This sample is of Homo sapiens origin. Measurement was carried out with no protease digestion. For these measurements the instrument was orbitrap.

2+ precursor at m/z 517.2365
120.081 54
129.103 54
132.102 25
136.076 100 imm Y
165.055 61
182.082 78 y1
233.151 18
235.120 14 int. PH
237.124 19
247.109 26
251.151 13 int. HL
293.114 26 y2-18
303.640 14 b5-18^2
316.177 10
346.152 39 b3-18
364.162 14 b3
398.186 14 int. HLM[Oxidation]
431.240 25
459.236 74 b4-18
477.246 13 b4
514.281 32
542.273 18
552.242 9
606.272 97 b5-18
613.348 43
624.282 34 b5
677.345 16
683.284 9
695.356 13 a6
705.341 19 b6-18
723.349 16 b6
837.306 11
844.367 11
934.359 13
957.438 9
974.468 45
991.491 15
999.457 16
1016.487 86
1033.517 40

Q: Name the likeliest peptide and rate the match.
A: EPHLM[Oxidation]VEY
Conf.: high

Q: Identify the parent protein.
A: Proteasome maturation protein (POMP, Q9Y244), residues 129 to 136.

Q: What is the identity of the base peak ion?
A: It is imm Y at m/z 136.076: the immonium ion of tyrosine.

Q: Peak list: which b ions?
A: b3, b4, b5 and b6.

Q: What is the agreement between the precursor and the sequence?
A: The expected m/z is 517.2366, making the error -0.2 ppm.